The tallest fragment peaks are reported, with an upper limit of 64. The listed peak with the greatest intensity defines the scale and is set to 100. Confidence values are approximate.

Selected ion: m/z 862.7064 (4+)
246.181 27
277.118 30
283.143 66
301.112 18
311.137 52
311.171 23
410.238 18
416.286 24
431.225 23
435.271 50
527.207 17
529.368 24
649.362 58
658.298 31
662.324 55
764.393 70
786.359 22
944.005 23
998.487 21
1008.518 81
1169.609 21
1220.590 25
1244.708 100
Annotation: 246.18 y2+ +VK; 416.29 y4+ +AV; 529.37 y5+ +I; 1244.71 y11+; 944.01 y17++; 311.14 b2+ +FY; 527.21 b4+ +SE; 1220.59 b11+; 283.14 a2+; 277.12 internal EF; 301.11 internal NDA; 311.17 internal PVN; 410.24 internal PVNV
Assignment: FYSEPVNVLNGLEVNDAVDKPQEFTIIAVVK
Confidence: good, 90%
Formula: C158H247N37O49
Calculated mass: 3446.7973 Da
Error: -0.2 ppm
Bonds covered: 8 of 30
Precursor neutral mass: 3446.796 Da
Order not shown by the fragments: F1-Y2, S3-E4, P5-G11, L12-V14, N15-K20, P21-I26, A28-V29, V30-K31

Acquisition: Enzymatic digestion was performed using trypsin. What were the spectra measured on? Q Exactive Plus.